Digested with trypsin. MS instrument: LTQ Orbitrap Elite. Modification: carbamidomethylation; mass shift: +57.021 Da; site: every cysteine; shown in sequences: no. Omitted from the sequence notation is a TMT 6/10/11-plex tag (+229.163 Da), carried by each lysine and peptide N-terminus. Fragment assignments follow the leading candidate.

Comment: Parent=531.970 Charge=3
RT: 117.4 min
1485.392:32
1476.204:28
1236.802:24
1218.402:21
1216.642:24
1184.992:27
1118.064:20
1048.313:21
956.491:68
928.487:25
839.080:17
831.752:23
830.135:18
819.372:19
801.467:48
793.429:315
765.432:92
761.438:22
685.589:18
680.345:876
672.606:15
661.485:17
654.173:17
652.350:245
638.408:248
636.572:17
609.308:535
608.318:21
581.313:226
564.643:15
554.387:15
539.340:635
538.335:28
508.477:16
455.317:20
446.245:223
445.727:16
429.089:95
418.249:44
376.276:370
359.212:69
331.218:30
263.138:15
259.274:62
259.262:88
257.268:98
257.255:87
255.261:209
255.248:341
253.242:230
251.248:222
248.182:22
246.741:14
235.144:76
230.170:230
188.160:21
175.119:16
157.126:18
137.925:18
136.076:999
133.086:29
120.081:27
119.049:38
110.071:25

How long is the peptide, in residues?
9 residues long.

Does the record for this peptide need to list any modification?
No, none to report.

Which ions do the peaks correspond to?
y1 +K: 376.276
y2 +Y: 539.340
y3 +V: 638.408
y4 +Y: 801.467
b1 +E: 359.212
b2 +S: 446.245
b3 +Y: 609.308
b4 +A: 680.345
b5 +I: 793.429
b6 +Y: 956.491
a1: 331.218
a2: 418.249
a3: 581.313
a4: 652.350
a5: 765.432
int YV-CO: 235.144
int YV: 263.138
immonium Y: 136.076
cleaved tag: 230.170

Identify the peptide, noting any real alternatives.
ESYAIYVYK (very high, 99%)

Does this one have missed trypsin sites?
No.

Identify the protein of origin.
Si:ch1073-159d7.6 (A0A3Q2DQ42), residues 35 to 43 (shared; other genes: 4).

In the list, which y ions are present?
y1, y2, y3 and y4.

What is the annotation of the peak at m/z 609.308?
m/z 609.308 corresponds to b3, i.e. the first 3 residues (ESY), charge 1+.